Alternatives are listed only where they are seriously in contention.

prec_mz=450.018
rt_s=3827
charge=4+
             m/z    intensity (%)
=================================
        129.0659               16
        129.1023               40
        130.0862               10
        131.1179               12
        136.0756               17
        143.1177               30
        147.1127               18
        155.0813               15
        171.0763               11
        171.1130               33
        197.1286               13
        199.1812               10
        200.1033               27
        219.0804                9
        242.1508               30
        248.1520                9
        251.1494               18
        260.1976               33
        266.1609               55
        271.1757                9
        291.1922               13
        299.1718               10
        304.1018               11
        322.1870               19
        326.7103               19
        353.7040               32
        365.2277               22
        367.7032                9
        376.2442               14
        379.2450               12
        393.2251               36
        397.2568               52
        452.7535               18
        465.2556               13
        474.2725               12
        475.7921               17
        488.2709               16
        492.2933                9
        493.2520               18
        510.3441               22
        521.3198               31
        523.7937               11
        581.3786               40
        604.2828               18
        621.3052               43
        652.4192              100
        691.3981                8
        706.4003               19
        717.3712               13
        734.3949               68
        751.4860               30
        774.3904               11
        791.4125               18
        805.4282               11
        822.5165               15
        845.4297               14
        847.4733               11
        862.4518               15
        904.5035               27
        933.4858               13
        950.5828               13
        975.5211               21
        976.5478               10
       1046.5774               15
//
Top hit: LQNHAGIIGAAVAALHK(me)V (high, 85%); or anything else (very low, 15%)
Intensity explained: 67%
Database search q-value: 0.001
Neutral mass: 1796.043 Da
Peaks accounted for:
- 129.0659: internal AG
- 143.1177: internal GI-CO
- 171.1130: internal GI
- 200.1033: internal GAA
- 242.1508: b2
- 251.1494: internal LH
- 260.1976: y2
- 291.1922: y5^2
- 299.1718: internal GAAV
- 322.1870: internal ALH
- 326.7103: y6^2
- 367.7032: b7^2
- 376.2442: y7^2
- 379.2450: y3-H2O
- 393.2251: internal AALH
- 397.2568: y3
- 452.7535: b9^2
- 465.2556: a4
- 475.7921: y10^2
- 488.2709: b10^2
- 493.2520: b4
- 510.3441: y4
- 523.7937: b11^2
- 581.3786: y5
- 604.2828: b6-NH3
- 621.3052: b6
- 652.4192: y6
- 706.4003: a7
- 717.3712: b7-NH3
- 734.3949: b7
- 751.4860: y7
- 822.5165: y8
- 847.4733: b8
- 904.5035: b9
- 950.5828: y10
- 975.5211: b10
- 1046.5774: b11

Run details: Biological source: Maribacter sp. MAR_2009_72. The study asks how particle-associated Maribacter strains degrade laminarin without a canonical polysaccharide utilization locus. Maribacter sp. MAR_2009_72 was grown on limiting casamino acids alone or with added laminarin, glucose or galactose, in triplicate cultures, and whole-cell proteomes were compared. Recorded for this sample: strain: MAR_2009_72 (DSM 29384); material: cells; medium: HaHa_100V with 0.3 g/L casamino acids; treatment: galactose; dose: 2 g/L; time: harvest at OD600 0.25. The protease here was trypsin. The peptide ions were fragmented by HCD; the mass spectrometer was Q Exactive HF.